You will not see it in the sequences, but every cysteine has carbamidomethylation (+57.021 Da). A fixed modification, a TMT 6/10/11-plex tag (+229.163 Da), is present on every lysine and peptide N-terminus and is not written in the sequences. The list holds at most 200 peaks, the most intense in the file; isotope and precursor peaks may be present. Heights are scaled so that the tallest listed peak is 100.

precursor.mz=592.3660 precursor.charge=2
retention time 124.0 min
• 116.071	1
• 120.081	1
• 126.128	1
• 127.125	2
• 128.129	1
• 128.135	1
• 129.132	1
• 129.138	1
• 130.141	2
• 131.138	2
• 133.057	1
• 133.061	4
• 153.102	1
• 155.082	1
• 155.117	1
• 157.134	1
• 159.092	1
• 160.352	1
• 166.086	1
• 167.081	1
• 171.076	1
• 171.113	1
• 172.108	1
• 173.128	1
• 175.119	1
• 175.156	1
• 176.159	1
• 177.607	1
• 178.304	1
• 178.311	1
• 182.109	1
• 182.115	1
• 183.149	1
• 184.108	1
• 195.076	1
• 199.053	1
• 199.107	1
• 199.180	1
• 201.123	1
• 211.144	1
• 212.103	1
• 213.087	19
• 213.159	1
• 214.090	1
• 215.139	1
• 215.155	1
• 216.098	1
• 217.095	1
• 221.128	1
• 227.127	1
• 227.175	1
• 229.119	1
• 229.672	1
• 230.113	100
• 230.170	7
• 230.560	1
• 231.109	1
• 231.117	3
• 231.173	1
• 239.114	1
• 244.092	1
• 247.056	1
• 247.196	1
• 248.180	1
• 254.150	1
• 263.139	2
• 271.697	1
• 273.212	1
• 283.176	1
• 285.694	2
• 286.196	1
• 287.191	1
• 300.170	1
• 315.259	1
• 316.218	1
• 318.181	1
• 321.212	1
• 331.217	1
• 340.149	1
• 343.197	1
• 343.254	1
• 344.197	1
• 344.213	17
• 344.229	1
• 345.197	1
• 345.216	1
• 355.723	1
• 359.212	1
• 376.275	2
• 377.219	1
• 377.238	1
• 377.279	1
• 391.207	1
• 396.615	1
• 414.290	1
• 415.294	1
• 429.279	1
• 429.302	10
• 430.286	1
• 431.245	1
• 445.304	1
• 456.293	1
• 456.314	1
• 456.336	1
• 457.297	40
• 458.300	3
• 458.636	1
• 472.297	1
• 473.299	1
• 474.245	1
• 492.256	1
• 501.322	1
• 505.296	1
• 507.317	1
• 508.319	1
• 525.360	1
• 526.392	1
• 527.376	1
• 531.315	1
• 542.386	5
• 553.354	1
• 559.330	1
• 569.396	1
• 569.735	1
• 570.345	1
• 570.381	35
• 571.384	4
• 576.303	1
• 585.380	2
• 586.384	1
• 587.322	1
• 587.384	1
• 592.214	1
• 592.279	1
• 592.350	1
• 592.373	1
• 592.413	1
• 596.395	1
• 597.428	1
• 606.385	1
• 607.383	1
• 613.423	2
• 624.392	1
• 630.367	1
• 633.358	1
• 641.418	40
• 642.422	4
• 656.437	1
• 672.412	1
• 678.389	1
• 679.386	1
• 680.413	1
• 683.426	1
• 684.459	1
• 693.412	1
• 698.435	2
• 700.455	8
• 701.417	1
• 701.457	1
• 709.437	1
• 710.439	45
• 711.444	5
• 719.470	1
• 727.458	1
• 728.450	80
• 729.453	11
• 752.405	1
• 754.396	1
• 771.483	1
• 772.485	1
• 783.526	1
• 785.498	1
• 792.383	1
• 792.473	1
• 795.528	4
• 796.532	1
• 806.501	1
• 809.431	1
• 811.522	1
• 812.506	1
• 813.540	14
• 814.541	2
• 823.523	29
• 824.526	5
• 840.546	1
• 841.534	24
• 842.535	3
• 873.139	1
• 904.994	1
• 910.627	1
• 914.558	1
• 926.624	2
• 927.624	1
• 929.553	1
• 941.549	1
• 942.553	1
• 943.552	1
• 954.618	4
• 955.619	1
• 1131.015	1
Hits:
  NLIASLIPN (prob. 99%)
Elemental formula: C51[13C]4H95N12[15N]O15
Bonds covered: 8 of 8
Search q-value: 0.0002
From protein: Neutral ceramidase (Asah2, Q9JHE3)
Position in protein: 612-620
Specificity: one end was not made by the enzyme
Fragment matches: 230.113 y2, 728.450 b5, 710.439 b5-H2O, 641.418 b4, 457.297 b2, 570.381 b3, 823.523 b6-H2O, 841.534 b6, 213.087 y2-NH3, 344.213 b1, 813.540 a6, 729.453 b5 isotope, 429.302 a2, 700.455 a5, 230.170 cleaved tag, 711.444 b5-H2O isotope, 542.386 a3, 824.526 b6-H2O isotope, 642.422 b4 isotope, 133.061 y1, 954.618 b7, 571.384 b3 isotope, 842.535 b6 isotope, 458.300 b2 isotope, 814.541 a6 isotope, 131.138 reporter, 127.125 reporter, 130.141 reporter, 926.624 a7, 613.423 a4, 316.218 a1, 212.103 y2-H2O, 128.135 reporter, 126.128 reporter, 129.132 reporter, 701.457 a5 isotope, 343.197 y3, 955.619 b7 isotope, 624.392 b4-NH3, 214.090 y2-NH3 isotope, 345.216 b1 isotope, 183.149 internal IP-CO, 211.144 internal IP, 173.128 internal SL-CO, 201.123 internal SL, 553.354 b3-NH3, 927.624 a7 isotope, 227.175 internal LI, 129.138 reporter, 128.129 reporter, 199.180 internal LI-CO

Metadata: The sample analysed here came from Mus musculus. The sample: material: jejunal tissue. The digestion used trypsin. The peptide ions were fragmented by HCD; the mass spectrometer was Orbitrap Fusion Lumos.